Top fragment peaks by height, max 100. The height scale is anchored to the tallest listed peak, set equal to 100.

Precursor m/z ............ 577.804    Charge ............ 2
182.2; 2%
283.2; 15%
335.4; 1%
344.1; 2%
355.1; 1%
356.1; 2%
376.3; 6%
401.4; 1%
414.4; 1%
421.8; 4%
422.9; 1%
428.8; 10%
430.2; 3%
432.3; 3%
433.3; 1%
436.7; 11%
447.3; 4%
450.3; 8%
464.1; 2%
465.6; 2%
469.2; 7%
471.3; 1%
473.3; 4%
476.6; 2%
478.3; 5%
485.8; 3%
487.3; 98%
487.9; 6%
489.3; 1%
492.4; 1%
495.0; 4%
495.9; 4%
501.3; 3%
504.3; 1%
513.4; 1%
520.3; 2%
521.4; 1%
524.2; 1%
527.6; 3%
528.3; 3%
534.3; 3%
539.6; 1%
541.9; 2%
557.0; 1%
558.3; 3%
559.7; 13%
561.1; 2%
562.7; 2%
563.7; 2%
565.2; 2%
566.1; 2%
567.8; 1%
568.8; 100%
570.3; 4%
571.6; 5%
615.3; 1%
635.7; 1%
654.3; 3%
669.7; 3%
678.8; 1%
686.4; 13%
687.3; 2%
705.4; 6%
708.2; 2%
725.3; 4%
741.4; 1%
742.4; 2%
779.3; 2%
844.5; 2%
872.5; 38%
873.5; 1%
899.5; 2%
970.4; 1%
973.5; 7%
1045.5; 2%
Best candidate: [+229.1629]-TVAGGAWTY
Conf.: 99%
Mods: a TMT 6/10/11-plex tag on the N-terminus; Elemental formula: C51[13C]4H80N11[15N]O15; Calculated mass: 1153.5971 Da; Share of listed intensity explained: 44%; Backbone bonds with an ion: 6 of 8; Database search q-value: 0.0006; Specificity: one end was not made by the enzyme; Order not shown by the fragments: T1-V2, G5-A6
Peak assignments:
182.2 → y1
283.2 → y2
430.2 → b2
469.2 → y3
473.3 → a3
501.3 → b3
558.3 → b4
568.8 → p-H2O 2+
654.3 → y6
686.4 → b6
687.3 → b6 isotope
725.3 → y7
844.5 → a7
872.5 → b7
873.5 → b7 isotope
973.5 → b8

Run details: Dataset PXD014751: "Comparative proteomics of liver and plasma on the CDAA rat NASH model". Sample from Rattus norvegicus. Conditions of this sample: strain: Han Wistar (RjHan:WI); time: 12 weeks on diet; diet: CDAA and CSAA animals mixed in one TMT plex. Proteins were digested with trypsin. Note that the data were acquired on Orbitrap Fusion Lumos with CID fragmentation. Fragment m/z values are accurate only to about 0.5.